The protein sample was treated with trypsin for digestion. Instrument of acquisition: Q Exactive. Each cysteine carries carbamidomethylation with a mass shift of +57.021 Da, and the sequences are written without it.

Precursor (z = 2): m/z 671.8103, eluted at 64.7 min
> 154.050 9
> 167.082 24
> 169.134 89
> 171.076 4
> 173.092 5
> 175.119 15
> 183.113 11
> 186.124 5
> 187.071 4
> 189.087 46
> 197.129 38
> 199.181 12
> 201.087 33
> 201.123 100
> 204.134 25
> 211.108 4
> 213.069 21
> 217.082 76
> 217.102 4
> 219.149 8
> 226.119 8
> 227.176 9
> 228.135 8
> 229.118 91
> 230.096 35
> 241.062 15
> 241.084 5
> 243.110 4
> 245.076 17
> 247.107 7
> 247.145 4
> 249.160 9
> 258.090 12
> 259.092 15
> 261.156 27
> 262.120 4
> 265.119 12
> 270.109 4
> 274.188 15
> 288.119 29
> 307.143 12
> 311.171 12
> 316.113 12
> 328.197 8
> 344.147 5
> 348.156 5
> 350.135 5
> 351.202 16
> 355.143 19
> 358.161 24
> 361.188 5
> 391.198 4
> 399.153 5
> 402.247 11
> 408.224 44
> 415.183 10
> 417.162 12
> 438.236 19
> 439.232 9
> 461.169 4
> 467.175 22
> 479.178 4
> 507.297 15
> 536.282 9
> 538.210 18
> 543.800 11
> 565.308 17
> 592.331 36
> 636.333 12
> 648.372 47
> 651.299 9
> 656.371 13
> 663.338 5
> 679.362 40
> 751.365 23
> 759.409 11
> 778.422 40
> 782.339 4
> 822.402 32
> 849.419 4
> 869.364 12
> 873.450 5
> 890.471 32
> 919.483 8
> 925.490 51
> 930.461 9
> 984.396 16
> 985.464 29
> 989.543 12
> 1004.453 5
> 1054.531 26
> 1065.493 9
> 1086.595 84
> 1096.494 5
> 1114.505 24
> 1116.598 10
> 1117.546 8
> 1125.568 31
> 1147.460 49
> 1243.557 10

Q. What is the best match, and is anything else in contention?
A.
1. VEEYADEVFNK: 99%

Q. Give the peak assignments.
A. a2 at 201.123; b2-H2O at 211.108; b2 at 229.118; y2 at 261.156; internal ADE at 316.113; internal DEV at 344.147; internal YAD at 350.135; b3 at 358.161; internal VFN at 361.188; y3-NH3 at 391.198; y3 at 408.224; internal ADEV at 415.183; internal EYAD at 479.178; y4 at 507.297; y5 at 636.333; y6 at 751.365; y7 at 822.402; y8 at 985.464; y9-H2O at 1096.494; y9 at 1114.505; y10 at 1243.557
Another precursor seems to contribute: SEAEFVNYQVR, 2+, precursor 671.33. Ions: y1 at 175.119; b2 at 217.082; y2 at 274.188; b3 at 288.119; y3 at 402.247; b4 at 417.162; y4 at 565.308; y6 at 778.422; y7 at 925.490; y8 at 1054.531; y9 at 1125.568